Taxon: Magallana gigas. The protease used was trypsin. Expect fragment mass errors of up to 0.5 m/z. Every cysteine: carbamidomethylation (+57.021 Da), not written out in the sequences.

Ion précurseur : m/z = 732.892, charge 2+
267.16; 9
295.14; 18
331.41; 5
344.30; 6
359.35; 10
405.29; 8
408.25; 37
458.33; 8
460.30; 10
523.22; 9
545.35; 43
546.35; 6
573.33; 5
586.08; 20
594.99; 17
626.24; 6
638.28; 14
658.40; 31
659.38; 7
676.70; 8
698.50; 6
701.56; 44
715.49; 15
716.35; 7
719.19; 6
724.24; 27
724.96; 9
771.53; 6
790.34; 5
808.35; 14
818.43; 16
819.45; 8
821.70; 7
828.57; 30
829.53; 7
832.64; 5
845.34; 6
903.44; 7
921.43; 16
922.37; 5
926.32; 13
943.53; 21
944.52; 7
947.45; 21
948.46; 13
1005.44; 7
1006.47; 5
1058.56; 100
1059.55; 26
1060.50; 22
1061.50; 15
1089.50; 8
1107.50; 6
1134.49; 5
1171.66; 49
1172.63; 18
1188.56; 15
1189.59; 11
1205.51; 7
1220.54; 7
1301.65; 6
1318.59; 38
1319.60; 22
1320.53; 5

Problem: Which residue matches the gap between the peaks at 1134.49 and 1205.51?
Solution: Gap: 71.02 | Match: alanine (A) | Residue mass: 71.04

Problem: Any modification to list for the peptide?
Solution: Nope.

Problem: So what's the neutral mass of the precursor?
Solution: It is 1463.769 Da, since (m/z − 1.00728) × 2 gives that value.

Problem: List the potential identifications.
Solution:
1. IYQLENMLEALK [0.99]

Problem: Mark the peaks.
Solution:
b3+ 405.29
y4+ 460.30
y5+ 573.33
y10++ 594.99
y7+ 818.43
y7+ 13C 819.45
y8+ 947.45
y8+ 13C 948.46
b8+ 1005.44
b8+ 13C 1006.47
y9+ 1060.50
y9+ 13C 1061.50
b9+ 1134.49
y10+ 1188.56
y10+ 13C 1189.59
b10+ 1205.51
b11-NH3+ 1301.65
b11+ 1318.59
b11+ 13C 1319.60